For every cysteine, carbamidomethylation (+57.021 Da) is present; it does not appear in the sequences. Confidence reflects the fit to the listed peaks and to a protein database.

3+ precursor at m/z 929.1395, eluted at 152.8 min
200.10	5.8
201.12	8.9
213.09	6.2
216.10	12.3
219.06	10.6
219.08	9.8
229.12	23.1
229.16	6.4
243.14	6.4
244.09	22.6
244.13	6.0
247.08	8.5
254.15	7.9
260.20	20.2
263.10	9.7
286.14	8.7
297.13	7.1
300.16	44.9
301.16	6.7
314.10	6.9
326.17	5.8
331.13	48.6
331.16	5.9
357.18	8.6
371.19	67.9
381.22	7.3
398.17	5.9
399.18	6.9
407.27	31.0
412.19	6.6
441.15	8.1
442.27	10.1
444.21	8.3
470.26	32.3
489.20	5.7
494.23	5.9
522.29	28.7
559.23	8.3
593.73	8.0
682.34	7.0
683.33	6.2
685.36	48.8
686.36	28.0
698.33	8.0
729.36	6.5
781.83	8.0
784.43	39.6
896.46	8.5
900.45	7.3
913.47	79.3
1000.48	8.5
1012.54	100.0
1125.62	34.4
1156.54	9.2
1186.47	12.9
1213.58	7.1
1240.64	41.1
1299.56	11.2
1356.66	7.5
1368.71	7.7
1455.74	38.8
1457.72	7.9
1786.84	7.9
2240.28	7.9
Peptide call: GLEAVTEQATSSGVSQDIVEVYDFLK (secure, 99%)
Elemental formula: C122H193N29O45 | Explained intensity: 73% | Bond coverage: 14 of 25 | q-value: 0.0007 | Protein: RNA-binding protein RO60 (NEMVEDRAFT_v1g199545, A7RN19) | Residues: 204-229 | Measured neutral mass: 2784.397 Da | Residues whose order the peaks leave open: G1-E3, T6-V14, L25-K26
Identified fragments:
200.10	5.8 internal-QA
201.12	8.9 internal-VT
213.09	6.2 unknown
216.10	12.3 internal-SQ
219.06	10.6 unknown
219.08	9.8 unknown
229.12	23.1 internal-DI
229.16	6.4 unknown
243.14	6.4 internal-LE
244.09	22.6 internal-QD
244.13	6.0 internal-SGV
247.08	8.5 unknown
254.15	7.9 unknown
260.20	20.2 y2
263.10	9.7 internal-DF
286.14	8.7 unknown
297.13	7.1 unknown
300.16	44.9 b3
301.16	6.7 unknown
314.10	6.9 unknown
326.17	5.8 unknown
331.13	48.6 internal-SQD
331.16	5.9 unknown
357.18	8.6 internal-QDI
371.19	67.9 b4
381.22	7.3 unknown
398.17	5.9 unknown
399.18	6.9 unknown
407.27	31.0 y3
412.19	6.6 unknown
441.15	8.1 unknown
442.27	10.1 a5
444.21	8.3 internal-SQDI
470.26	32.3 b5
489.20	5.7 unknown
494.23	5.9 unknown
522.29	28.7 y4
559.23	8.3 unknown
593.73	8.0 unknown
682.34	7.0 b7-H2O
683.33	6.2 unknown
685.36	48.8 y5
686.36	28.0 unknown
698.33	8.0 unknown
729.36	6.5 unknown
781.83	8.0 unknown
784.43	39.6 y6
896.46	8.5 unknown
900.45	7.3 unknown
913.47	79.3 y7
1000.48	8.5 unknown
1012.54	100.0 y8
1125.62	34.4 y9
1156.54	9.2 unknown
1186.47	12.9 unknown
1213.58	7.1 b13-H2O
1240.64	41.1 y10
1299.56	11.2 unknown
1356.66	7.5 unknown
1368.71	7.7 y11
1455.74	38.8 y12
1457.72	7.9 unknown
1786.84	7.9 unknown
2240.28	7.9 unknown

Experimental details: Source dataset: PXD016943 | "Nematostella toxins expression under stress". Sampled organism(s): Nematostella vectensis. Recorded for this sample: material: whole polyps (3 females pooled); strain: North Carolina population; treatment: control (20 °C, normal conditions). The sample was digested using trypsin. MS instrument: Q Exactive | fragmentation: HCD.